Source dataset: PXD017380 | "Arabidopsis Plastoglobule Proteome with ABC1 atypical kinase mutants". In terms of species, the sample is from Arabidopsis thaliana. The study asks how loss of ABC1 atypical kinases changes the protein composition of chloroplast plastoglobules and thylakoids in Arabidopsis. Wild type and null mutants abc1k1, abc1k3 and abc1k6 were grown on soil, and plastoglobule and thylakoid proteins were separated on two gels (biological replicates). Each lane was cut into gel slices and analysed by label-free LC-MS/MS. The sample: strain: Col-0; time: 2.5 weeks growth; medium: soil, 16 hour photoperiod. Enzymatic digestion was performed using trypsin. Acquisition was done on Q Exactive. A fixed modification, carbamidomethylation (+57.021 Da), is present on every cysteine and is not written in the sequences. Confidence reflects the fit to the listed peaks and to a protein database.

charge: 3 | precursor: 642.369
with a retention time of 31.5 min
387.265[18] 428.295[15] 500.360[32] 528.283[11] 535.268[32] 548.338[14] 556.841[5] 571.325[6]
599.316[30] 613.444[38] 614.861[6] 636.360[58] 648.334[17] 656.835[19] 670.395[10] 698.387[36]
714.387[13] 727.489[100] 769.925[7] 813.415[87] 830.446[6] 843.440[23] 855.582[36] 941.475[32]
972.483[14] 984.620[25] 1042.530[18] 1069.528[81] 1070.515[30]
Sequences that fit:
  ERIEAVDQEKNLLVLR (prob. 99%)
Modifications: none | Calculated mass: 1924.0742 Da | Intensity explained: 74% | Bond coverage: 10 of 15 | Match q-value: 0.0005 | Observed mass: 1924.085 Da
Ion assignments: 387.265 (y3); 428.295 (y7(2+)); 500.360 (y4); 528.283 (b4); 548.338 (y9-NH3(2+)); 556.841 (y9(2+)); 571.325 (a5); 599.316 (b5); 613.444 (y5); 636.360 (parent-H2O(3+)); 656.835 (b11(2+)); 670.395 (a6); 698.387 (b6); 727.489 (y6); 769.925 (b13(2+)); 813.415 (b7); 855.582 (y7); 941.475 (b8); 984.620 (y8); 1070.515 (b9)